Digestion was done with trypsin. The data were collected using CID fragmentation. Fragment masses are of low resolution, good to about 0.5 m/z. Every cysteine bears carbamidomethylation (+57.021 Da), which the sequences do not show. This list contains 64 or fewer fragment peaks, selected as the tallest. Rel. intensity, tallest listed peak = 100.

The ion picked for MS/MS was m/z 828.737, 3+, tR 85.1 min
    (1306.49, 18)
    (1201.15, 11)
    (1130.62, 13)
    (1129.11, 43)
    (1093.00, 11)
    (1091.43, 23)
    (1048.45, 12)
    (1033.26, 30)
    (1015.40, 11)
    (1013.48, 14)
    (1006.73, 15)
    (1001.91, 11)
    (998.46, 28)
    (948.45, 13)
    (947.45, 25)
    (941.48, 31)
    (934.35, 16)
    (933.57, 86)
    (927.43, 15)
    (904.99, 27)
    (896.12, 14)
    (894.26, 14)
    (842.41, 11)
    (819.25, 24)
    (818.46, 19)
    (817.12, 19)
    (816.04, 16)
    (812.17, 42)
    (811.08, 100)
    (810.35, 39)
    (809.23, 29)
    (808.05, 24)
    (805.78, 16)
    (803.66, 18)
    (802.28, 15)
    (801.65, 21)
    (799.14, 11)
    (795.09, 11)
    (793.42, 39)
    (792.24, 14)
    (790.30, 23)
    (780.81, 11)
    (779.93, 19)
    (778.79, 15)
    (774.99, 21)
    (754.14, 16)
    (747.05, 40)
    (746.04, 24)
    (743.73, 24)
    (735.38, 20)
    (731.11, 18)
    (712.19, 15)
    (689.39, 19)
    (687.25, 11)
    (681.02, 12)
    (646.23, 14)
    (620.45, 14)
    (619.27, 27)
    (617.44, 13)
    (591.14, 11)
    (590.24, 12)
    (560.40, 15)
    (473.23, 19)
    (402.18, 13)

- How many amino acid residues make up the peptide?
  Peptide length = 21 residues.

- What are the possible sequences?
  NLYDLPTSPEFLFEEESAVQR
Confidence in the match: secure, 99%
Alternatives: none in contention

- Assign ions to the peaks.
  402.18 -> y3, 473.23 -> y4, 560.40 -> y5, 619.27 -> b5, 620.45 -> b5 M+1, 689.39 -> y6, 818.46 -> y7, 933.57 -> y16^2+, 947.45 -> y8, 948.45 -> y8 M+1, 1006.73 -> b17^2+, 1033.26 -> b18-H2O^2+, 1091.43 -> b19^2+, 1129.11 -> y19^2+, 1130.62 -> b10

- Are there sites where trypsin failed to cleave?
  Count: 0.